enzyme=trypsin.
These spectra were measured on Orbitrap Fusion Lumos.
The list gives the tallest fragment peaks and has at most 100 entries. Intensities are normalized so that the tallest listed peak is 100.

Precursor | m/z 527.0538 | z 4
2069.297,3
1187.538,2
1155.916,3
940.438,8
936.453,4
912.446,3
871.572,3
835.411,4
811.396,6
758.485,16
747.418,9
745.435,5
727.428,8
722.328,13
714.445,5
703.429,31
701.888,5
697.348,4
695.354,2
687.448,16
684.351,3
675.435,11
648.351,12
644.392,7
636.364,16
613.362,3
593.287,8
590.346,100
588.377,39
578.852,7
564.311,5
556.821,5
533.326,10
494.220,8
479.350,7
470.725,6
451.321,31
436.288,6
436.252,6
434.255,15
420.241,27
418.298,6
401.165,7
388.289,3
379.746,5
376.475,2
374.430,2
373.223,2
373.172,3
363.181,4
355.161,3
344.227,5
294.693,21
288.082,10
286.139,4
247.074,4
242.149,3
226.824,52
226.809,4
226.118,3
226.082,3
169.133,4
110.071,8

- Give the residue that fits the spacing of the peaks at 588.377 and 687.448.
  Here the gap is 99.071, a match for valine (V) with its residue mass of 99.068.

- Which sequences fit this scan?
  (tmtpro)-DIGIMDGDLLAVHK(tmtpro)
Reliability: near certain, 99%
Competing matches: none

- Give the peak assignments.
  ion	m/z
H immonium	110.071
int. MD	247.074
int. GDL	286.139
int. DGD	288.082
y2(2+)	294.693
y3(2+)	344.227
y4(2+)	379.746
int. DGDL	401.165
b1	420.241
y5(2+)	436.288
y1	451.321
b2	533.326
y8(2+)	578.852
y2	588.377
b3	590.346
y9(2+)	636.364
a4	675.435
y3	687.448
y10(2+)	701.888
b4	703.429
y4	758.485
y5	871.572

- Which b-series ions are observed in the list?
  b1, b2, b3 and b4.